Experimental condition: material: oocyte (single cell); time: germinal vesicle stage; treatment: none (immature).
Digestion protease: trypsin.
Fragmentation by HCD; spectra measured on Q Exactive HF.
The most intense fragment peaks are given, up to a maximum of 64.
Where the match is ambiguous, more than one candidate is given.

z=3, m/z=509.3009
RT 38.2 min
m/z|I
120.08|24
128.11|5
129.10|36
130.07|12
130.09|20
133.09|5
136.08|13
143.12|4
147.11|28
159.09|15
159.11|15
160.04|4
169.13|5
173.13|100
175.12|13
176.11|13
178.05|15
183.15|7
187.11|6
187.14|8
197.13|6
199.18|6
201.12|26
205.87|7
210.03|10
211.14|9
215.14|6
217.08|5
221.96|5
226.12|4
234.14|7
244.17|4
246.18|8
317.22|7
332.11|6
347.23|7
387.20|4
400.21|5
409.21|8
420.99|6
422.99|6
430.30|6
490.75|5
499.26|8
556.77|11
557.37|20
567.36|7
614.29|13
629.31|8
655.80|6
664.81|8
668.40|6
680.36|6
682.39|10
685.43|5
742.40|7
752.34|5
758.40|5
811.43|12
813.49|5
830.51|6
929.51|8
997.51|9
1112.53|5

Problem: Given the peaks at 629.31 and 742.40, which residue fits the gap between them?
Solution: Between the peaks lies a gap of 113.09, matching leucine or isoleucine (L/I), for which the residue mass is 113.08.

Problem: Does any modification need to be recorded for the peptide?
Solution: No, nothing to report.

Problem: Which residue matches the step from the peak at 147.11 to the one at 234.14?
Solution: That is a gap of 87.03, so it matches serine (S) (residue mass 87.03).

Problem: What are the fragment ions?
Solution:
  147.11 y1
  234.14 y2
  347.23 y3
  557.37 y5
  629.31 b5
  742.40 b6
  129.10 y1-H2O
  130.09 y1-NH3
  668.40 y6-NH3

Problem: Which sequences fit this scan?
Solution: KELEEIVQPIISK
P(correct): 99%

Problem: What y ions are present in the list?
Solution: y1, y2, y3 and y5.

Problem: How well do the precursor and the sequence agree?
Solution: The calculated m/z equals 509.2994; accordingly, the error equals +3.0 ppm.

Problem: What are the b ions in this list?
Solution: b5 and b6.

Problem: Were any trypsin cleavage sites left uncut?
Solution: 1 in total, after K1.